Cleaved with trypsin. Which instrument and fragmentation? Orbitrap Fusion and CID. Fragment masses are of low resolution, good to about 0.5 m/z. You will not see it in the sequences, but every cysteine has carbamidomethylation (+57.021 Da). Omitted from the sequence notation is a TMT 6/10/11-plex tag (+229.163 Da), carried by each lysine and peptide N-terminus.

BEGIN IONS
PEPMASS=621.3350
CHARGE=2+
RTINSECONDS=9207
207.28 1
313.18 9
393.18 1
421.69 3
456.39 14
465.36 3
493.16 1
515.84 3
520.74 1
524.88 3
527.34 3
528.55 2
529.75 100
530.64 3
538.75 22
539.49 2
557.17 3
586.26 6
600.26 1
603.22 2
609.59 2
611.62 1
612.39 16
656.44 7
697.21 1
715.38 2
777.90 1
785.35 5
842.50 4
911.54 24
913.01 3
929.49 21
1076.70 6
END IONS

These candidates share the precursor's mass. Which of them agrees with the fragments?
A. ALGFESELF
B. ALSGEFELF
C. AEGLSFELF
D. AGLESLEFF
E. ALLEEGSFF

Best fit: E
b and y ion matches: 1 for A, 1 for B, 2 for C, 4 for D and 9 for E.

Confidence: 0.99
Interpreted peaks:
  313.18 y2
  586.26 y5
  715.38 y6
  527.34 b3
  656.44 b4
  785.35 b5
  842.50 b6
  929.49 b7
  1076.70 b8
  911.54 b7-H2O
  612.39 parent-H2O^2